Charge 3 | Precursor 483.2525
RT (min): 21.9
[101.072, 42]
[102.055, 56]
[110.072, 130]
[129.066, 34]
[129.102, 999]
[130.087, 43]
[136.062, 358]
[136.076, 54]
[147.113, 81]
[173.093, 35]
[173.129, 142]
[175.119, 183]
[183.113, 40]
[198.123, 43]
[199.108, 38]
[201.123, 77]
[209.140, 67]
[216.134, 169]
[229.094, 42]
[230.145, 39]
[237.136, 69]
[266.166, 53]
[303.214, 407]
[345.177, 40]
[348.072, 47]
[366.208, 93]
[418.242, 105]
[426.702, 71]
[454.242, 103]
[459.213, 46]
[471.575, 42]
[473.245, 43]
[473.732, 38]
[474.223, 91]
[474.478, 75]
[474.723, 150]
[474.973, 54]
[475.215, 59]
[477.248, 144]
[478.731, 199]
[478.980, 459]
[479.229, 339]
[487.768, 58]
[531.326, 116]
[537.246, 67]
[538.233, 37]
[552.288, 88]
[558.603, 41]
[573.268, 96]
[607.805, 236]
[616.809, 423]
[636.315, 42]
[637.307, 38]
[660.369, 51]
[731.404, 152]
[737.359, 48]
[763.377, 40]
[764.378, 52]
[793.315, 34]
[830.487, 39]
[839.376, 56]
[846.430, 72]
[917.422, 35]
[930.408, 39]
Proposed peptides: {"SKEEKDAELDKR": 0.99}
Formula: C59H102N18O24
Calculated monoisotopic mass: 1446.7314 Da
Explained intensity: 40%
Bonds covered: 11 of 11
Protein match: Coiled-coil domain-containing protein 9 (CCDC9, Q9Y3X0)
Fragment annotation: 102.055 Imm-E; 173.093 b3++; 175.119 y1+; 198.123 b2-H2O+; 199.108 b2-NH3+; 216.134 b2+; 266.166 y4++; 303.214 y2+; 345.177 b3+; 366.208 y6++; 418.242 y3+; 454.242 y11+++; 459.213 b8++; 474.223 b4+; 477.248 p-H2O+++; 487.768 y8++; 531.326 y4+; 552.288 y9++; 573.268 b10++; 607.805 y10-H2O++; 616.809 y10++; 660.369 y5+; 731.404 y6+; 846.430 y7+; 917.422 b8+

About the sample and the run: The sample derives from Homo sapiens. The sample: material: glioblastoma cell line cells. The experiment used HCD for fragmentation.